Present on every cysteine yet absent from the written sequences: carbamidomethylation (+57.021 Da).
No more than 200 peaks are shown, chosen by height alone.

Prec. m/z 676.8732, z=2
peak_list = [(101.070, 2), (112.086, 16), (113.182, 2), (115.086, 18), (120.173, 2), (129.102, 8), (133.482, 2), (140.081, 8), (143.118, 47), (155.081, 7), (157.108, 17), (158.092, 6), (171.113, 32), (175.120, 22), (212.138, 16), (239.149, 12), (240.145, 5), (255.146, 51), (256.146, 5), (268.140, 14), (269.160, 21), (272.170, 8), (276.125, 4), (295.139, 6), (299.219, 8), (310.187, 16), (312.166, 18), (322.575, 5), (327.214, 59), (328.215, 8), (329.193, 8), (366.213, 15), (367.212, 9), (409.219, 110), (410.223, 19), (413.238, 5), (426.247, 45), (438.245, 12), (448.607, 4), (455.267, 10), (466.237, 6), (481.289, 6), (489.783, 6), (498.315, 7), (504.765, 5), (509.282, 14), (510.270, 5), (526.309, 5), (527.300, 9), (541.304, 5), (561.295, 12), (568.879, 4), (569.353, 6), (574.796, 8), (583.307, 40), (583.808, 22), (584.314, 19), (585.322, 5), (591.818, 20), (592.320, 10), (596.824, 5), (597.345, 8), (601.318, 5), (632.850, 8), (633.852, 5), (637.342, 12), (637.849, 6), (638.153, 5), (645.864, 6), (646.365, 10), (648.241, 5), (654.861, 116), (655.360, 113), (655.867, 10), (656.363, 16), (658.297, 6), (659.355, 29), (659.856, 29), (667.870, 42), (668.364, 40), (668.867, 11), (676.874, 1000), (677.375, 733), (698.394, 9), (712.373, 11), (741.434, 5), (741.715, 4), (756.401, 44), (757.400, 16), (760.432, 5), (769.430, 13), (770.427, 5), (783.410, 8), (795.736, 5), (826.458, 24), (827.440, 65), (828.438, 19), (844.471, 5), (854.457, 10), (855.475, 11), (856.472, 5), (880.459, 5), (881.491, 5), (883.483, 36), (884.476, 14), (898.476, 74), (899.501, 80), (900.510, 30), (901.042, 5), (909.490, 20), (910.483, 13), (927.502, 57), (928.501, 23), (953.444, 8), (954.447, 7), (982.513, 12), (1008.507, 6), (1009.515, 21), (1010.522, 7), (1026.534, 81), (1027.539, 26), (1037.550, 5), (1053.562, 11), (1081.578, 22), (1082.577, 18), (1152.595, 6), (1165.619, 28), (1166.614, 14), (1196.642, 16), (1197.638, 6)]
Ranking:
#1 AVRQAATAGTPGPR (very high)
Molecular formula: C56H97N21O18 | Error: -0.1 ppm | Intensity explained: 79% | Backbone bonds with an ion: 12 of 13 | Precursor neutral mass: 1351.732 Da | Order taken from the database: A1-V2
Fragment ions:
m/z 101.070: immonium Q
m/z 112.086: immonium R-NH3
m/z 143.118: a2
m/z 155.081: PG internal
m/z 157.108: y1-H2O
m/z 158.092: y1-NH3
m/z 171.113: b2
m/z 175.120: y1
m/z 255.146: y2-NH3
m/z 256.146: y2-NH3 13C
m/z 272.170: y2
m/z 299.219: a3
m/z 310.187: b3-NH3
m/z 312.166: y3-NH3
m/z 327.214: b3
m/z 328.215: b3 13C
m/z 329.193: y3
m/z 409.219: y4-NH3
m/z 410.223: y4-NH3 13C
m/z 426.247: y4
m/z 438.245: b4-NH3
m/z 455.267: b4
m/z 498.315: a5
m/z 504.765: y11-H2O++
m/z 509.282: b5-NH3
m/z 510.270: y5-NH3
m/z 526.309: b5
m/z 527.300: y5
m/z 569.353: a6
m/z 583.307: y12-NH3++
m/z 583.808: y12-NH3++ 13C
m/z 584.314: y12-NH3++ 13C2
m/z 591.818: y12++
m/z 592.320: y12++ 13C
m/z 597.345: b6
m/z 632.850: y13-NH3++
m/z 637.342: y7-H2O
m/z 667.870: parent-H2O++
m/z 676.874: parent++
m/z 677.375: parent++ 13C
m/z 698.394: b7
m/z 741.434: a8
m/z 756.401: y8
m/z 757.400: y8 13C
m/z 769.430: b8
m/z 770.427: b8 13C
m/z 826.458: b9
m/z 827.440: y9
m/z 828.438: y9 13C
m/z 880.459: y10-H2O
m/z 898.476: y10
m/z 899.501: a10
m/z 900.510: a10 13C
m/z 909.490: b10-H2O
m/z 927.502: b10
m/z 928.501: b10 13C
m/z 1009.515: y11-NH3
m/z 1010.522: y11-NH3 13C
m/z 1026.534: y11
m/z 1027.539: y11 13C
m/z 1081.578: b12
m/z 1082.577: b12 13C
m/z 1165.619: y12-NH3
m/z 1166.614: y12-NH3 13C

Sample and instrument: How were the ions fragmented? By HCD. Origin: chemical peptide synthesis.